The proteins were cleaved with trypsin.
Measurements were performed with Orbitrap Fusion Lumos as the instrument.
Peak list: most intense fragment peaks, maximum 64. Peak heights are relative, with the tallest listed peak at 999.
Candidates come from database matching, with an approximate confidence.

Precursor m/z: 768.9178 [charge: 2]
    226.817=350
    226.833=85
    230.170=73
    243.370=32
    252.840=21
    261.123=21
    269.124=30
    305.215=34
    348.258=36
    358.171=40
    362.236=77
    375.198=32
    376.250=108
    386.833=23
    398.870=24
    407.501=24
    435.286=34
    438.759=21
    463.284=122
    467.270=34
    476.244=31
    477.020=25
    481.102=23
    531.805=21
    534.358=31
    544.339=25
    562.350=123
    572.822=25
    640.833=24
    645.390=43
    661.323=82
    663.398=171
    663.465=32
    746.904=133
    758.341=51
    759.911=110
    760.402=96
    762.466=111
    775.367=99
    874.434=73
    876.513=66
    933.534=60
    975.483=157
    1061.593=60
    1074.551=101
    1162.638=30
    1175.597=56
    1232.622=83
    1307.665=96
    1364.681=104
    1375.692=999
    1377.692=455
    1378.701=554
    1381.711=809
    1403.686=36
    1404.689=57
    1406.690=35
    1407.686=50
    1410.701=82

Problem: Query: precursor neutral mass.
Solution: Take the m/z, subtract 1.00728, multiply what remains by 2, and you get 1535.821 Da.

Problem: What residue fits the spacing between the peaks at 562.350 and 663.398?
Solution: Taking the difference yields 101.048, in agreement with threonine (T), residue mass 101.048.

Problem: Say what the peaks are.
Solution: 375.198 [y3 +AER]; 476.244 [y4 +T]; 661.323 [y6 +GQ]; 775.367 [y7 +N]; 874.434 [y8 +V]; 975.483 [y9 +T]; 1074.551 [y10 +V]; 1175.597 [y11 +T]; 362.236 [b1 +(+304.21)-G]; 463.284 [b2 +T]; 562.350 [b3 +V]; 663.398 [b4 +T]; 762.466 [b5 +V]; 876.513 [b6 +N]; 933.534 [b7 +G]; 1061.593 [b8 +Q]; 1162.638 [b9 +T]; 358.171 [y3-NH3]; 758.341 [y7-NH3]; 544.339 [b3-H2O]; 645.390 [b4-H2O]; 435.286 [a2]; 534.358 [a3]; 759.911 [prec-H2O^2]; 760.402 [prec-NH3^2]; 305.215 [tag ion]

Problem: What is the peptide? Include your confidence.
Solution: (+304.21)-GTVTVNGQTAER (99%)

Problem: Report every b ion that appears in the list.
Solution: b1, b2, b3, b4, b5, b6, b7, b8 and b9.

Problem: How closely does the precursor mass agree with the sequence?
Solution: Taking 768.9187 as the calculated m/z, the error equals -1.2 ppm.